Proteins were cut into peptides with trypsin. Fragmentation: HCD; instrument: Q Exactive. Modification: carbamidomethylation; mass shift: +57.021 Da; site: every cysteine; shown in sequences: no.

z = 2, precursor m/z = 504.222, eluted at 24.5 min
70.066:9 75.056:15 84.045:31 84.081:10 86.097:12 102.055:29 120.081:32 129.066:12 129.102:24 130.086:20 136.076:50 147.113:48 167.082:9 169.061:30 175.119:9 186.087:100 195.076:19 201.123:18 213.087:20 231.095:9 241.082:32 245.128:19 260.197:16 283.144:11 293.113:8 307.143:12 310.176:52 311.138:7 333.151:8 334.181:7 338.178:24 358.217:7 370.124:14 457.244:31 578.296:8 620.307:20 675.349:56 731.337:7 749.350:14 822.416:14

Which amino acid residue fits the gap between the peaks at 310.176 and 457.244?
The residue matching the gap of 147.068 is phenylalanine (F), residue mass 147.068.

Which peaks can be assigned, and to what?
y1 +K: 147.113
y2 +Y: 310.176
y3 +F: 457.244
y4 +Y: 620.307
y5 +E: 749.350
y1-H2O: 129.102
y1-NH3: 130.086
y5-H2O: 731.337
b2-H2O: 241.082
b3-H2O: 370.124
a1: 102.055
a2: 231.095
YF-CO internal: 283.144
EY internal: 293.113
YF internal: 311.138
Imm-E-H2O: 84.045
Imm-K-NH3: 84.081
Imm-F: 120.081
Imm-Y: 136.076

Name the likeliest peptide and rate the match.
EEEYFYK
Conf.: near certain, 99%
Competing matches: nothing close

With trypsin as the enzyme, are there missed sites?
The peptide contains none.